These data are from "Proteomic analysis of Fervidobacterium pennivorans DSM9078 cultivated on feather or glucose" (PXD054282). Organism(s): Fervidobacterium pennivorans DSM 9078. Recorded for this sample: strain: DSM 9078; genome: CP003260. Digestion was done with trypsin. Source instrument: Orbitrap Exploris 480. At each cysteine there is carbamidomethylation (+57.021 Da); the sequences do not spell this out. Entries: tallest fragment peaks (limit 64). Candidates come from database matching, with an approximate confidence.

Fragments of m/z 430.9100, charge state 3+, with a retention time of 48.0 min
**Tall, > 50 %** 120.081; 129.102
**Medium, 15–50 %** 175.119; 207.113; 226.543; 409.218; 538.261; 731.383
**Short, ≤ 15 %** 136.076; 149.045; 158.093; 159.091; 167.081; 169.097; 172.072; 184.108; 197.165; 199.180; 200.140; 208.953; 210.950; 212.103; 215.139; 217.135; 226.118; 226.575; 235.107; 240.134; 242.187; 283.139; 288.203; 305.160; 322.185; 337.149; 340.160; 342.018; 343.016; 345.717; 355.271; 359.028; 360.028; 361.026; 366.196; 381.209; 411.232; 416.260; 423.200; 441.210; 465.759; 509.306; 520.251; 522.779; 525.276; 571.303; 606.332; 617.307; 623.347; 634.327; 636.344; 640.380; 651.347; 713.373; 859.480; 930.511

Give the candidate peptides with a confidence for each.
KLLNGNLESFR
Probability: 0.99

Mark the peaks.
175.12 → y1
322.19 → y2
409.22 → y3
538.26 → y4
651.35 → y5
525.28 → y9++
242.19 → b2
355.27 → b3
640.38 → b6
158.09 → y1-NH3
305.16 → y2-NH3
520.25 → y4-H2O
634.33 → y5-NH3
509.31 → b5-NH3
623.35 → b6-NH3
172.07 → int(NG)
207.11 → int(SF-CO)
235.11 → int(SF)
120.08 → immonium F

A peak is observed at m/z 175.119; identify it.
Assignment for m/z 175.119: y1, i.e. the last residue (R), charge 1+.

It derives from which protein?
Flagellin (Ferpe_1852, H9UEF9), residues 134 to 144.